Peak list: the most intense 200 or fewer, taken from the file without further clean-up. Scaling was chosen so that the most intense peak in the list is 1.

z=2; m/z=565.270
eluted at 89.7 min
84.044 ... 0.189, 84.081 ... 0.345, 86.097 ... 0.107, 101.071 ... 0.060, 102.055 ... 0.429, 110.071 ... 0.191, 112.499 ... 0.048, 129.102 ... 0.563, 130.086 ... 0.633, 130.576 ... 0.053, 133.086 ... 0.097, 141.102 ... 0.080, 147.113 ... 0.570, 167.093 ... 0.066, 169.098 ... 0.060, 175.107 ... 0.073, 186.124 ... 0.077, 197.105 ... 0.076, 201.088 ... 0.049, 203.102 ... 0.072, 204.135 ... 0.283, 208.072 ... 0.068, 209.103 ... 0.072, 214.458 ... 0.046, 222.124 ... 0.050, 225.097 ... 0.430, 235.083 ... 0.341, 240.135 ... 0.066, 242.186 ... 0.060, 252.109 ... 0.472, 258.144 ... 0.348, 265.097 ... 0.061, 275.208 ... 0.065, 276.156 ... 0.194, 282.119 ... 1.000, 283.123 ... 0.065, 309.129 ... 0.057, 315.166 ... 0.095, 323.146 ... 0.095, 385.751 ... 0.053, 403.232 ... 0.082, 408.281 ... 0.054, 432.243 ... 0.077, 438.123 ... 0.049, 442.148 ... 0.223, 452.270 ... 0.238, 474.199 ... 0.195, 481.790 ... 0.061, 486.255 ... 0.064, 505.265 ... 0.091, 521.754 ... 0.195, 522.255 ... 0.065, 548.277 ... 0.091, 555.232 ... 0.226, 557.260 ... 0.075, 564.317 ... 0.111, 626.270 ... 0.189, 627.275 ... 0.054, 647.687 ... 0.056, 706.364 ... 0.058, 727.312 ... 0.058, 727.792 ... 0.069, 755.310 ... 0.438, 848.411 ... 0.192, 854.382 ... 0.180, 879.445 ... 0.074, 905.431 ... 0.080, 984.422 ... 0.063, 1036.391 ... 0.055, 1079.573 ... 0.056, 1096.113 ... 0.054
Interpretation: SH[Carbamidomethyl]C[Carbamidomethyl]IAEVEK
Match probability: 85%
Lower-ranked matches: anything else, 15%
Elemental formula: C46H76N14O17S
Calculated monoisotopic mass: 1128.5234 Da
Explained intensity: 60%
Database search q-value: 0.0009
Stretches of unproven order: none
Peak annotations: 84.044 immonium E-H2O, 84.081 immonium K-NH3, 86.097 immonium L/I, 102.055 immonium E, 110.071 immonium H, 129.102 y1-H2O, 130.086 y1-NH3, 147.113 y1, 201.088 int(AE), 258.144 y2-H2O, 276.156 y2, 282.119 b2, 283.123 b2 isotope, 442.148 b3, 474.199 int(C[Carbamidomethyl]IAE), 486.255 y4-H2O, 521.754 y8²⁺, 522.255 y8²⁺ isotope, 555.232 b4, 626.270 b5, 627.275 b5 isotope, 727.312 a6, 755.310 b6, 848.411 y7, 854.382 b7

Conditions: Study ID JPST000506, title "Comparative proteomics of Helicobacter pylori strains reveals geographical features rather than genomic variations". Conditions of this sample: organism: Helicobacter pylori. Digested with trypsin.